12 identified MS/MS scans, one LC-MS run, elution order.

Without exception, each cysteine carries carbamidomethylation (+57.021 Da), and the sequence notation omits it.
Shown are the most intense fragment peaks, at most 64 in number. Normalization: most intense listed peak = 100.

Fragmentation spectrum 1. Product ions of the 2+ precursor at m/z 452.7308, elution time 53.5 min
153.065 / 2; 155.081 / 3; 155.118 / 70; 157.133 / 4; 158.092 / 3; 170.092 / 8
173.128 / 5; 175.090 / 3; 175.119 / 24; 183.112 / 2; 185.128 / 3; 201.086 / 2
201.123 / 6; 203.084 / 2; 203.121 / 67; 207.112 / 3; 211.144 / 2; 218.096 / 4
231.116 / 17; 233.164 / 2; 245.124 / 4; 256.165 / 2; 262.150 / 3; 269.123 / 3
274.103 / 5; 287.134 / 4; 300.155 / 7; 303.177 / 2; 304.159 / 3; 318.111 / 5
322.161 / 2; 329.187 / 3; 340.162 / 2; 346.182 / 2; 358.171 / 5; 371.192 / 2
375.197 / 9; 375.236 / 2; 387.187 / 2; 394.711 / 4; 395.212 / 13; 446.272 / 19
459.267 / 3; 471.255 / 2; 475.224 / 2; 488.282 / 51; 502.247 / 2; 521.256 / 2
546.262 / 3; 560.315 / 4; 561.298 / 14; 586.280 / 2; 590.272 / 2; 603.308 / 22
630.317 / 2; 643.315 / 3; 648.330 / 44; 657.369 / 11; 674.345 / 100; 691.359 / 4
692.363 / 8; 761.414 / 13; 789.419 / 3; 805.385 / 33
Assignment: VMADLAER
Confidence: confident
Other candidates: n/a
Elemental formula: C37H65N11O13S | Error: -1.5 ppm | Explained intensity: 56% | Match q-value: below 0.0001 | Source protein: Sulfite reductase, putative (SPO2634, Q5LQ62) | Location: 355-362 | Residues the ladder does not order: none
Ions assigned:
internal LA-CO: 157.133
y(1)-NH3: 158.092
internal MA-CO: 175.090
y(1): 175.119
internal LA: 185.128
internal AE: 201.086
internal MA: 203.084
a(2): 203.121
b(2): 231.116
y(2)-NH3: 287.134
internal ADL: 300.155
y(2): 304.159
internal MAD: 318.111
y(3)-NH3: 358.171
internal ADLA: 371.192
y(3): 375.197
y(4)-NH3: 471.255
y(4): 488.282
y(5)-NH3: 586.280
y(5): 603.308
y(6): 674.345
y(7): 805.385
Probably mixed in: AAISDAISR, 2+, precursor 452.25. Ions: b(3) 256.165, y(2) 262.150, y(3) 375.236, y(4) 446.272, y(5) 561.298, y(6) 648.330, y(7) 761.414

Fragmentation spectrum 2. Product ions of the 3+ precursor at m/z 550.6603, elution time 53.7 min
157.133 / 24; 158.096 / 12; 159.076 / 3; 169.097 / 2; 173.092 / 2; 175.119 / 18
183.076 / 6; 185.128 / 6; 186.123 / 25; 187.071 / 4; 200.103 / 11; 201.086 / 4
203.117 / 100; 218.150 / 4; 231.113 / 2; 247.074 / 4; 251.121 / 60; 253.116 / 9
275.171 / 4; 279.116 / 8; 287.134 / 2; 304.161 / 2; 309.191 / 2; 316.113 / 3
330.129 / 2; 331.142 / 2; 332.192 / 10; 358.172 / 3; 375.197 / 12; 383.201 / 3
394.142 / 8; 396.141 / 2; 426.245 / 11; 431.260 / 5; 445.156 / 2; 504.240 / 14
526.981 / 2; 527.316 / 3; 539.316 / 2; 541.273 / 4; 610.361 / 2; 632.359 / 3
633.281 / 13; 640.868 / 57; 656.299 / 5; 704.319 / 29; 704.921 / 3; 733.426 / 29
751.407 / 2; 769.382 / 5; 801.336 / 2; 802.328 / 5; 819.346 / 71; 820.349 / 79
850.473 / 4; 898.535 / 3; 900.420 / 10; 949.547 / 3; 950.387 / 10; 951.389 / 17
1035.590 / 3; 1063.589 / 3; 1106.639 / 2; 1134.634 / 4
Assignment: ALGKPERPVTAVVGGAK
Confidence: confident
Other candidates: n/a
Elemental formula: C73H128N22O21 | Error: -2.0 ppm | Explained intensity: 20% | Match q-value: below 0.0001 | Source protein: Phosphoglycerate kinase (pgk, Q5LR94) | Location: 181-197 | Residues the ladder does not order: P5-R7, P8-V12, A16-K17
Ions assigned:
a(2): 157.133
b(2): 185.128
y(2): 218.150
y(3): 275.171
y(4): 332.192
y(5): 431.260
y(16)³⁺: 526.981
y(16)³⁺+i: 527.316
b(12)²⁺: 610.361
y(13)-NH3²⁺: 632.359
y(13)²⁺: 640.868
y(14)²⁺: 704.921
y(15)²⁺: 733.426
y(10): 898.535
Probably mixed in: FMDAEEAER, 2+, precursor 549.23. Ions: y(1) 175.119, b(2) 279.116, y(2) 304.161, y(3) 375.197, b(3) 394.142, y(4) 504.240, y(5) 633.281, y(6) 704.319, y(7) 819.346, y(8) 950.387

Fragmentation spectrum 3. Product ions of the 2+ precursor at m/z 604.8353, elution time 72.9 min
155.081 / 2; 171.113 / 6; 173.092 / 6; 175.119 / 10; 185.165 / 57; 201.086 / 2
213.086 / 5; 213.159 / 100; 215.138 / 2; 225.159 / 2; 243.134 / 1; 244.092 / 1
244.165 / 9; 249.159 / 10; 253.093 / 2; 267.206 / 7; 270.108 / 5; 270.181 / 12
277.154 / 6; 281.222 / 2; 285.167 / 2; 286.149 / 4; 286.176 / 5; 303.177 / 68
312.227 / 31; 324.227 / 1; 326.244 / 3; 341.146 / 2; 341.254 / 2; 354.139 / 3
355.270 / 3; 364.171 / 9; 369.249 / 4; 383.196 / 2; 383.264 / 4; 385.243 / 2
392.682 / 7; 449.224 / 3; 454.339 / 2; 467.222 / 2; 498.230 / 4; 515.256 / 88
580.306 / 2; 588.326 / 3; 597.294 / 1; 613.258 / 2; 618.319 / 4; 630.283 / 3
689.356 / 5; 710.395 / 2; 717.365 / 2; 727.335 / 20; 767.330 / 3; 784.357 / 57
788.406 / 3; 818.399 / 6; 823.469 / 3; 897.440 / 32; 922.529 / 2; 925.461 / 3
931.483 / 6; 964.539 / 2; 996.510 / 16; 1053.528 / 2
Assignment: VLVLGPDPDQR
Confidence: confident
Other candidates: n/a
Elemental formula: C53H89N15O17 | Error: -0.0 ppm | Explained intensity: 82% | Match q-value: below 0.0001 | Source protein: Oxidoreductase, FAD-binding protein (SPO0642, Q5LVQ8) | Location: 298-308 | Residues the ladder does not order: V1-L2, P8-D9
Ions assigned:
internal GP: 155.081
internal LG: 171.113
y(1): 175.119
a(2): 185.165
internal PD: 213.086
b(2): 213.159
internal DQ: 244.092
internal GPD: 270.108
internal VLG: 270.181
y(2)-H2O: 285.167
y(2)-NH3: 286.149
y(2): 303.177
b(3): 312.227
internal LVL: 326.244
internal PDQ: 341.146
y(6)²⁺: 364.171
internal LVLG: 383.264
y(7)²⁺: 392.682
y(8)²⁺: 449.224
y(4)-NH3: 498.230
y(4): 515.256
y(5)-NH3: 613.258
y(5): 630.283
y(6): 727.335
y(7)-NH3: 767.330
y(7): 784.357
y(8): 897.440
y(9): 996.510
Probably mixed in: IYIEAGSGIER, 2+, precursor 604.32. Ions: b(2) 277.154, y(6) 618.319, y(7) 689.356, y(8) 818.399, y(9) 931.483

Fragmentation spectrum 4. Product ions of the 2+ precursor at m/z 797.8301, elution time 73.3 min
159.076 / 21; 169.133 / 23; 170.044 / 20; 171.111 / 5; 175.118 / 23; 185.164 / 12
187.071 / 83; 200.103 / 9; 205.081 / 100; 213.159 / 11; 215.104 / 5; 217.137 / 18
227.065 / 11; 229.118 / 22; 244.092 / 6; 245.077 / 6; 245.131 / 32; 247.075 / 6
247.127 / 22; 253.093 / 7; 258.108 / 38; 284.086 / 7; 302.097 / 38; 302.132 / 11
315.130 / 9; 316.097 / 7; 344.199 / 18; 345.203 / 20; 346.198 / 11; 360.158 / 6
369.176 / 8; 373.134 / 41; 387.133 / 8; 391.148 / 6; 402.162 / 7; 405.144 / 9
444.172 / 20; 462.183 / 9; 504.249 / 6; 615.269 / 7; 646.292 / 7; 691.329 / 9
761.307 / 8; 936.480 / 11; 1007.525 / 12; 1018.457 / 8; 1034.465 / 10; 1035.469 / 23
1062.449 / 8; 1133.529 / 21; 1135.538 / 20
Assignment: IDMSAQDSVDAAGEDA
Confidence: confident
Other candidates: n/a
Elemental formula: C62H99N17O30S | Error: -0.5 ppm | Explained intensity: 51% | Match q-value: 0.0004 | Source protein: PH adaption potassium efflux system protein (SPO2894, Q5LPF4) | Location: 104-119 | Residues the ladder does not order: I1-D2, S4-Q6, S8-D10, G13-E14, D15-A16
Ions assigned:
y(2)-H2O: 187.071
internal AAG: 200.103
y(2): 205.081
b(2): 229.118
internal DAA: 258.108
internal GED-H2O: 284.086
internal GED: 302.097
internal DSV: 302.132
internal AQD: 315.130
b(3): 360.158
y(4)-H2O: 373.134
y(4): 391.148
internal SAQD: 402.162
internal DMSA: 405.144
y(5)-H2O: 444.172
y(5): 462.183
b(6): 646.292
b(7): 761.307
b(10): 1062.449

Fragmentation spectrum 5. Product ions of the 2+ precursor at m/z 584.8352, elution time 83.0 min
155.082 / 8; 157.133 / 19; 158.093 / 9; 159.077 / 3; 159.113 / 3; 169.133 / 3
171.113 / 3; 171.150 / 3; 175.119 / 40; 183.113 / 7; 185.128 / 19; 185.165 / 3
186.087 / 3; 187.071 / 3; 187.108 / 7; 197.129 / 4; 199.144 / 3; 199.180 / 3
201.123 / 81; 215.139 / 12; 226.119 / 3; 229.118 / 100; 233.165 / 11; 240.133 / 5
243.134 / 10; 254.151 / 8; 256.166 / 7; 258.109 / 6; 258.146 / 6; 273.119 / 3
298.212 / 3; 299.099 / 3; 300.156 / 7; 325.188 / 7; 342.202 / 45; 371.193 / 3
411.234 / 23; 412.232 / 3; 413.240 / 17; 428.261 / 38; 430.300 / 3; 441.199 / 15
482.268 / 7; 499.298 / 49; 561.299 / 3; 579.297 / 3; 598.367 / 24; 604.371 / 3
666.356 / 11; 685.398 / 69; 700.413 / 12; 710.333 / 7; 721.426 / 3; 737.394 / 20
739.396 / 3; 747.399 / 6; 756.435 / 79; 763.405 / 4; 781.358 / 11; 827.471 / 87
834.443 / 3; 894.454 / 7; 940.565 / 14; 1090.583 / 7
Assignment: DLLAASVAPGVR
Confidence: confident
Other candidates: n/a
Elemental formula: C51H89N15O16 | Error: -4.6 ppm | Explained intensity: 77% | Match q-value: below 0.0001 | Source protein: Peptide/opine/nickel uptake family ABC transporter, ATP-binding protein (SPO1547, Q5LT67) | Location: 241-252 | Residues the ladder does not order: D1-L2, P9-V11
Ions assigned:
internal PG: 155.082
internal LA-CO: 157.133
y(1)-NH3: 158.093
internal AS: 159.077
internal SV-CO: 159.113
internal VA: 171.113
y(1): 175.119
internal LA: 185.128
internal SV: 187.108
a(2): 201.123
internal APG: 226.119
b(2): 229.118
internal ASV-H2O: 240.133
internal PGV: 254.151
internal LAA: 256.166
internal ASV: 258.146
internal LLA: 298.212
internal VAPG: 325.188
b(3): 342.202
y(4)-NH3: 411.234
b(4): 413.240
y(4): 428.261
y(5)-NH3: 482.268
y(5): 499.298
y(6): 598.367
y(7): 685.398
y(8): 756.435
y(9): 827.471

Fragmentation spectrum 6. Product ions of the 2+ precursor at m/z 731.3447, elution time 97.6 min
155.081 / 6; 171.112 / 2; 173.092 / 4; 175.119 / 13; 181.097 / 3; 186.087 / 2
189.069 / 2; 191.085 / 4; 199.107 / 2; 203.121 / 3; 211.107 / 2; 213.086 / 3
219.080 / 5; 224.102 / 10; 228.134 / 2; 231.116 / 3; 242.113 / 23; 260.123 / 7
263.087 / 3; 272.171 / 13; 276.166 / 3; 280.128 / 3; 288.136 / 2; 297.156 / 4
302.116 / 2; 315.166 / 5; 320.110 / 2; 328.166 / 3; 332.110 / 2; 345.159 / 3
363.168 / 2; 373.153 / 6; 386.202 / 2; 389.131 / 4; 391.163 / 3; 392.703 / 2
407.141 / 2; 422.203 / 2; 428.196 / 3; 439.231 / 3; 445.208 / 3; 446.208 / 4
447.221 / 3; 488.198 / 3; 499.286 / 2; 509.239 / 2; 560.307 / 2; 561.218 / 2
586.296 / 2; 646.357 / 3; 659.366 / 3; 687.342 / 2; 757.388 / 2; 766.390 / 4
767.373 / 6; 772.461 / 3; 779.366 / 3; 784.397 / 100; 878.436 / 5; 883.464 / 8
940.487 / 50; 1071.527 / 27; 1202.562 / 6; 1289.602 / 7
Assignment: ATSMMGVPTFYTR
Confidence: confident
Other candidates: n/a
Elemental formula: C64H100N16O19S2 | Error: -3.0 ppm | Explained intensity: 75% | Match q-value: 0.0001 | Source protein: Long-chain-fatty-acid--CoA ligase, putative (SPOA0282, Q5LKU7) | Location: 243-255 | Residues the ladder does not order: A1-T2
Ions assigned:
b(2)-H2O: 155.081
internal PT-CO: 171.112
b(2): 173.092
y(1): 175.119
internal PT-H2O: 181.097
internal MG: 189.069
internal SM-CO: 191.085
internal PT: 199.107
internal SM: 219.080
b(3)-H2O: 242.113
b(3): 260.123
internal MM: 263.087
y(2): 276.166
internal MGV: 288.136
internal MMG: 320.110
a(4): 363.168
b(4)-H2O: 373.153
b(4): 391.163
y(6)²⁺: 392.703
internal SMMG: 407.141
y(3)-NH3: 422.203
y(3): 439.231
internal PTFY: 509.239
b(6)-H2O: 561.218
y(4): 586.296
y(5): 687.342
y(6)-H2O: 766.390
y(6)-NH3: 767.373
y(6): 784.397
y(7): 883.464
y(8): 940.487
y(9): 1071.527
y(10): 1202.562
y(11): 1289.602

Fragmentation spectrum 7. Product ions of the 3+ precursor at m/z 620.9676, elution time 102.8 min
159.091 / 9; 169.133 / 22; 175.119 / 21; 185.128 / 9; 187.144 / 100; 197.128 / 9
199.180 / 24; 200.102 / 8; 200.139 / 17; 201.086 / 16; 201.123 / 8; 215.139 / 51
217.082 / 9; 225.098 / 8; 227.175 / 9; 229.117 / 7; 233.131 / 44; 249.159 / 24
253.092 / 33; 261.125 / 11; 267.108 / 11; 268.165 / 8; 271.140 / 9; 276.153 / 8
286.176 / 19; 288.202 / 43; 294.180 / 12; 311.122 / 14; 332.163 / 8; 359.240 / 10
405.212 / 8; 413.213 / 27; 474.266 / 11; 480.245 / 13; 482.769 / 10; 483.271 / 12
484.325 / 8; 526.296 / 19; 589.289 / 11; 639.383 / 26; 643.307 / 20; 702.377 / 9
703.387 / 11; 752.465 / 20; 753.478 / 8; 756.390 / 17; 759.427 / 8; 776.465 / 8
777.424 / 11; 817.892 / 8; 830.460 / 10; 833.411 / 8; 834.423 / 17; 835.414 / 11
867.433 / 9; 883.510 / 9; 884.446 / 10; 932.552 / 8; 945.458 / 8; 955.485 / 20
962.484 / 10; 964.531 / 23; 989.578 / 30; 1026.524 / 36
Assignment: M(ox)IAELEDCMILLHEK
Confidence: confident
Other candidates: n/a
Elemental formula: C79H133N19O26S3 | Error: -1.2 ppm | Explained intensity: 18% | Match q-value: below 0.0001 | Source protein: Chaperonin GroEL (groEL, Q5LV15) | Location: 211-225 | Residues the ladder does not order: M1-I2, E4-C8, E14-K15
Ions assigned:
b(2)-CH4SO: 197.128
a(2): 233.131
b(2): 261.125
b(3)-CH4SO: 268.165
y(2): 276.153
b(3): 332.163
y(3): 413.213
y(4): 526.296
y(5): 639.383
y(6): 752.465
y(7): 883.510

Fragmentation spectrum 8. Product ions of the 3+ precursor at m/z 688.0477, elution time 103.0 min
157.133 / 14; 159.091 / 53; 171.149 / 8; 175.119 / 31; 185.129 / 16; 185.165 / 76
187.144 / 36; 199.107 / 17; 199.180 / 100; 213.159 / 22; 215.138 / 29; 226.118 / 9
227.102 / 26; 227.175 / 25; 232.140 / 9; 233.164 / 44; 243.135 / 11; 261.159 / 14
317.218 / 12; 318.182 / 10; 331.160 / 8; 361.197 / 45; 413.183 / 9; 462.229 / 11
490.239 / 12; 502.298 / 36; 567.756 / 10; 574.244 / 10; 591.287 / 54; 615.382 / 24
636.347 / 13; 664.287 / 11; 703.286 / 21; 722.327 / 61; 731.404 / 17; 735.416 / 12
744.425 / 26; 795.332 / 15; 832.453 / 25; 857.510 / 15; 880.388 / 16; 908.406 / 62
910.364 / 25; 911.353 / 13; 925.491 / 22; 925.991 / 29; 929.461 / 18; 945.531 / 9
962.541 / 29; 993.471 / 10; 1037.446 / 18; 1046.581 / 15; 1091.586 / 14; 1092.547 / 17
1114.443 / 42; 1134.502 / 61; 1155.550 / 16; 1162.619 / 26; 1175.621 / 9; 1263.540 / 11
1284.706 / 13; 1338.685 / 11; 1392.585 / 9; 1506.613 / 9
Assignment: VISVQNHGAADLLEIGGAGLK
Confidence: probable
Other candidates: n/a
Elemental formula: C90H152N26O29 | Error: -0.3 ppm | Explained intensity: 19% | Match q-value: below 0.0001 | Source protein: Ribosome maturation factor RimM (rimM, Q5LNF0) | Location: 116-136 | Residues the ladder does not order: V1-I2, S3-H7, G8-D11, G16-A18, G19-K21
Ions assigned:
a(2): 185.165
b(2): 213.159
y(3): 317.218
y(6): 502.298
y(7): 615.382
y(8): 744.425
y(9): 857.510
y(19)²⁺: 925.491
y(19)²⁺+i: 925.991
b(11): 1092.547
y(14): 1284.706
Probably mixed in: LISDKNEEPEWMTEWR, 3+, precursor 688.32. Ions: y(1) 175.119, b(2) 227.175, y(2) 361.197, y(3) 490.239, y(4) 591.287, y(5) 722.327, y(6) 908.406, b(8) 929.461, y(7) 1037.446, y(8) 1134.502, b(10) 1155.550, y(9) 1263.540, y(10) 1392.585

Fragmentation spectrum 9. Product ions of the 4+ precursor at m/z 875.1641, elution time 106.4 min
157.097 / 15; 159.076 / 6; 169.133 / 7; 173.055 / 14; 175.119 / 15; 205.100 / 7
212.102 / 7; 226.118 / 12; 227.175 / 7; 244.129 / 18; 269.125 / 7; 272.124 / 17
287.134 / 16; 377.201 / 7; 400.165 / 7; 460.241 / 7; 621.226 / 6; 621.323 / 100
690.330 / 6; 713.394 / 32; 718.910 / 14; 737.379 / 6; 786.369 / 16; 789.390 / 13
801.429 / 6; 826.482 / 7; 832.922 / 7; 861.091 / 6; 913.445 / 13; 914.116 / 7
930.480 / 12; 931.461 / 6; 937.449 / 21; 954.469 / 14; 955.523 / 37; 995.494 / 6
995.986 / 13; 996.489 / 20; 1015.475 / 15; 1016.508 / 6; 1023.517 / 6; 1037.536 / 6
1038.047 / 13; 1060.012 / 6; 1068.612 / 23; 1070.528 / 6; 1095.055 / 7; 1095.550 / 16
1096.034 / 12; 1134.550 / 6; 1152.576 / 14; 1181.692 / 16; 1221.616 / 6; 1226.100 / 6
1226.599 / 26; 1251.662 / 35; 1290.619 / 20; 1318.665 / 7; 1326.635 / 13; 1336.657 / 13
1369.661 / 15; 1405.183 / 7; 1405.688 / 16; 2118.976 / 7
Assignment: DGVGGATMASAEFDDTIEEKRPTVQVGDPFTEK
Confidence: probable
Other candidates: n/a
Elemental formula: C149H233N39O56S | Error: -0.9 ppm | Explained intensity: 37% | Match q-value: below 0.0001 | Source protein: Phosphoribosylformylglycinamidine synthase subunit PurL (purL, Q5LS98) | Location: 214-246 | Residues the ladder does not order: D1-G2, G4-M8, S10-A11, T16-I17, R21-D28, P29-F30, T31-K33
Ions assigned:
b(2): 173.055
a(3): 244.129
b(3): 272.124
internal GGAT: 287.134
y(3): 377.201
y(5): 621.323
y(13)²⁺: 737.379
y(14)²⁺: 801.429
y(24)³⁺: 913.445
y(16)²⁺: 930.480
y(18)²⁺: 1037.536
y(19)²⁺: 1095.055
y(19)²⁺+i: 1095.550
y(20)²⁺: 1152.576
y(21)²⁺: 1226.100
y(22)²⁺: 1290.619
y(24)²⁺: 1369.661
y(25)²⁺: 1405.183
y(25)²⁺+i: 1405.688

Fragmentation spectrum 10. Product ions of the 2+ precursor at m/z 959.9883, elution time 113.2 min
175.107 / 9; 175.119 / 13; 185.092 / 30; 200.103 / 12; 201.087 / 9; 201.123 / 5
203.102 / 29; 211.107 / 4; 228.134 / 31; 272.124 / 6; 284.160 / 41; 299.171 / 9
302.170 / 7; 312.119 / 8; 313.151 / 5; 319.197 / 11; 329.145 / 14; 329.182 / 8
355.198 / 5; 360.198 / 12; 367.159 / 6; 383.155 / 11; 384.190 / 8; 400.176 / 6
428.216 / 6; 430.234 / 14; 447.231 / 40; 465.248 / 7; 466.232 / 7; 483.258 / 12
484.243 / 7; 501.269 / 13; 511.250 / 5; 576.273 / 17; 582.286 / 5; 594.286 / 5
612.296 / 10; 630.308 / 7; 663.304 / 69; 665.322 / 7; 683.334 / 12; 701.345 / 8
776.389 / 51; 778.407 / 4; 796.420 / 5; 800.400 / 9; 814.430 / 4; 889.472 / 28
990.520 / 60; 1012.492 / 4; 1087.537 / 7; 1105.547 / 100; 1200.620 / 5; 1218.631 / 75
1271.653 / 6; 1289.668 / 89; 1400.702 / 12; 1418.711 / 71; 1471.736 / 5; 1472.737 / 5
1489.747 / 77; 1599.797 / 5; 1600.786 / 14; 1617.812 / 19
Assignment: TTVQAEALDTLLSESGQR
Confidence: confident
Other candidates: n/a
Elemental formula: C79H135N23O32 | Error: -1.2 ppm | Explained intensity: 90% | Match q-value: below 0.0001 | Source protein: Adenylate kinase (adk-2, Q5LSF6) | Location: 98-115 | Residues the ladder does not order: G16-Q17
Ions assigned:
a(2): 175.107
y(1): 175.119
b(2)-H2O: 185.092
internal QA: 200.103
internal AE: 201.087
internal TV: 201.123
b(2): 203.102
internal VQ: 228.134
internal AEA: 272.124
b(3)-H2O: 284.160
internal VQA: 299.171
b(3): 302.170
internal QAE: 329.145
internal TVQ: 329.182
y(3): 360.198
internal VQAE: 428.216
y(4): 447.231
b(5)-H2O: 483.258
b(5)-NH3: 484.243
b(5): 501.269
y(5): 576.273
b(6)-H2O: 612.296
b(6): 630.308
y(6): 663.304
b(7)-H2O: 683.334
b(7): 701.345
y(7): 776.389
b(8)-H2O: 796.420
y(15)-H2O²⁺: 800.400
b(8): 814.430
y(8): 889.472
y(9): 990.520
b(10)-H2O: 1012.492
y(10)-H2O: 1087.537
y(10): 1105.547
y(11)-H2O: 1200.620
y(11): 1218.631
y(12)-H2O: 1271.653
y(12): 1289.668
y(13)-H2O: 1400.702
y(13): 1418.711
y(14)-H2O: 1471.736
b(14): 1472.737
y(14): 1489.747
y(15)-NH3: 1600.786
y(15): 1617.812

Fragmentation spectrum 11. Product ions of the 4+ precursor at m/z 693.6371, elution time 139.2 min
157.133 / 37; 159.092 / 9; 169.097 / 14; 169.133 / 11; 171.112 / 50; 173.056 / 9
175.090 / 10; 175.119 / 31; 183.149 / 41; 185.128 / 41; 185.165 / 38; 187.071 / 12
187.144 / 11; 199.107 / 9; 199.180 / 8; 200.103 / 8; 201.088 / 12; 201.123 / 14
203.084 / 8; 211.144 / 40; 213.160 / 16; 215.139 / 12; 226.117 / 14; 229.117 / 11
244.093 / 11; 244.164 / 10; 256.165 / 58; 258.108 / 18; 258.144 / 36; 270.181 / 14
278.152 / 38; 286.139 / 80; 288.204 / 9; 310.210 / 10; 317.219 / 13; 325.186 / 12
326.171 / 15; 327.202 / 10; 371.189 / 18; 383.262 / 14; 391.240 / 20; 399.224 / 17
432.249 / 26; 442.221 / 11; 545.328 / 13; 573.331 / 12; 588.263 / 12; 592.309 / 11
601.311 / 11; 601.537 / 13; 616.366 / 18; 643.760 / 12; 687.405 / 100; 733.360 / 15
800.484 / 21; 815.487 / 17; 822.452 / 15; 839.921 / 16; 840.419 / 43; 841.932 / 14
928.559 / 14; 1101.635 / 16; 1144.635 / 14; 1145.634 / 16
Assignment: KLVEAGIGSFAALAALSDEQIAAIDAVK
Confidence: probable
Other candidates: n/a
Elemental formula: C124H207N31O40 | Error: +2.8 ppm | Explained intensity: 18% | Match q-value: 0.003 | Source protein: Large ribosomal subunit protein bL21 (rplU, Q5LRY0) | Location: 151-178 | Residues the ladder does not order: K1-A12, L13-E19, A26-K28
Ions assigned:
y(3): 317.219
y(4): 432.249
y(5): 545.328
y(6): 616.366
y(7): 687.405
y(8): 800.484
y(9): 928.559
b(12): 1144.635
b(12)+i: 1145.634

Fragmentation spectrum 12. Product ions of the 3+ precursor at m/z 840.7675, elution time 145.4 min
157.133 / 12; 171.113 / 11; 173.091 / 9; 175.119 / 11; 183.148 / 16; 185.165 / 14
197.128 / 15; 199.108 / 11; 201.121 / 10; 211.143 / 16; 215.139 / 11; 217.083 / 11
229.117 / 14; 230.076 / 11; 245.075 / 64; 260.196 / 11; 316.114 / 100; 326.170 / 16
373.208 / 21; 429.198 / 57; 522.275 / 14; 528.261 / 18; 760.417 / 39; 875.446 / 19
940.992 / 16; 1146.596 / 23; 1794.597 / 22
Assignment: DEALVIPIDFNFSALDGLSNELK
Confidence: probable
Other candidates: n/a
Elemental formula: C114H178N26O38 | Error: +0.5 ppm | Explained intensity: 72% | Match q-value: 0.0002 | Source protein: tRNA uridine 5-carboxymethylaminomethyl modification enzyme MnmG (mnmG, Q5LWF3) | Location: 559-581 | Residues the ladder does not order: D1-E2, I6-F12, S13-L15, G17-E21, L22-K23
Ions assigned:
internal GL: 171.113
internal IP-CO: 183.148
internal LS: 201.121
internal IP: 211.143
a(2): 217.083
internal ID: 229.117
b(2): 245.075
y(2): 260.196
b(3): 316.114
internal PID: 326.170
b(4): 429.198
b(5): 528.261
y(7): 760.417
y(8): 875.446
y(11): 1146.596

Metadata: Species listed for the study: Alteromonas macleodii and Ruegeria pomeroyi DSS-3. Recorded for this sample: strain: DSS-3; material: cells; medium: acetate. Proteolytic enzyme: trypsin. Instrument | Orbitrap Fusion.